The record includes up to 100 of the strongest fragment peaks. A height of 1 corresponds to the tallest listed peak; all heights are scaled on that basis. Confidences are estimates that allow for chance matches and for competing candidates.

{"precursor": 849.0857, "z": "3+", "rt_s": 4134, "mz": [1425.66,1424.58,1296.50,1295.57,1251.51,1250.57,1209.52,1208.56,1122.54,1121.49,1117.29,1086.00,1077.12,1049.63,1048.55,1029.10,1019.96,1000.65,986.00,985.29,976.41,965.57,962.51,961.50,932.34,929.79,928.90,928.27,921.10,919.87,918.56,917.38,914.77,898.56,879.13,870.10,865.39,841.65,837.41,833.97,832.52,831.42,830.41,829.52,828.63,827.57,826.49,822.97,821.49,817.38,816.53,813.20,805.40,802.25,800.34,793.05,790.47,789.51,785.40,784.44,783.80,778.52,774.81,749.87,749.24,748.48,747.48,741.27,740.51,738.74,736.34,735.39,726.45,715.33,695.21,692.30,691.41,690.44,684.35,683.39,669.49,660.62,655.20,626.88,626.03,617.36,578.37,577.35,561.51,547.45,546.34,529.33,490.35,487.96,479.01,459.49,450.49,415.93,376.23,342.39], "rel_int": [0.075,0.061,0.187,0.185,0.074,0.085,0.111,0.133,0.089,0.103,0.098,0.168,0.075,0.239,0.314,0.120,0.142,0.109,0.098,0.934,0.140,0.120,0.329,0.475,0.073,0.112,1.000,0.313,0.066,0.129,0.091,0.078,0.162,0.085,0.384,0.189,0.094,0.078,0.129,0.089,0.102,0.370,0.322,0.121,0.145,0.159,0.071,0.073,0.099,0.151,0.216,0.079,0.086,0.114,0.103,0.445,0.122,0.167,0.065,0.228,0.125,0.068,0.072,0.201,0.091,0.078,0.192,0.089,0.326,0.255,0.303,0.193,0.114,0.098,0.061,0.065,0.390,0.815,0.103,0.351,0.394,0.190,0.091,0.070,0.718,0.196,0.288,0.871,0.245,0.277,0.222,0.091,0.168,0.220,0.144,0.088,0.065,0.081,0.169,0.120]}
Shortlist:
1) (tmt)-GSTAHFSGFESC(cam)SN(deam)GVISNK(tmt) | 0.95
Modified residues: a TMT 6/10/11-plex tag on the N-terminus, carbamidomethylation on C12, deamidation on N14 and a TMT 6/10/11-plex tag on K20
Molecular formula: C103[13C]8H171N27[15N]2O37S
Precursor mass error: +1.3 ppm
Taxon: Homo sapiens
Order not fixed by the main ion series: G1-A4, N14-G15
Peak assignments:
928.90: b16^2
985.29: b17^2
577.35: y3
690.44: y4
626.03: b10^2
961.50: y7
793.05: b13^2
669.49: b11^2
691.41: y4 iso1
879.13: b15^2
683.39: b5
962.51: y7 iso1
740.51: b12-18^2
830.41: b6
1048.55: y8
578.37: y3 iso1
561.51: b9^2
1049.63: y8 iso1
546.34: b4
487.96: b8^2
1296.50: y10 iso1
1295.57: y10
376.23: y1
490.35: y2
789.51: y5
1208.56: y9
783.80: b13-18^2
342.39: b5^2
1209.52: y9 iso1
1000.65: y16^2
684.35: b5 iso1
749.24: b12^2
459.49: b7^2
1250.57: b10
415.93: b6^2
917.38: b7
1251.51: b10 iso1
1424.58: y11

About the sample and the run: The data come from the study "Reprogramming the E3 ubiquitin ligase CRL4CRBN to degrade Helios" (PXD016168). Sample from Homo sapiens. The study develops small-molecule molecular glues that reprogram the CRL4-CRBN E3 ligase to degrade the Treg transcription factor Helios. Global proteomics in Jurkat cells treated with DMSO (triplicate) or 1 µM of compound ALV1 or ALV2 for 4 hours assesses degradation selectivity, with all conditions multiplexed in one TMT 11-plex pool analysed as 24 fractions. The sample: run type: fraction series; strain: Jurkat; material: cells; health: T-cell acute lymphoblastic leukemia cell line; time: 4 hours; tmt channels: vehicle (DMSO) x3, ALV1 1 µM, ALV2 1 µM; fraction: 5. enzyme=trypsin. Instrument: Orbitrap Fusion Lumos, CID. Expect fragment mass errors of up to 0.5 m/z.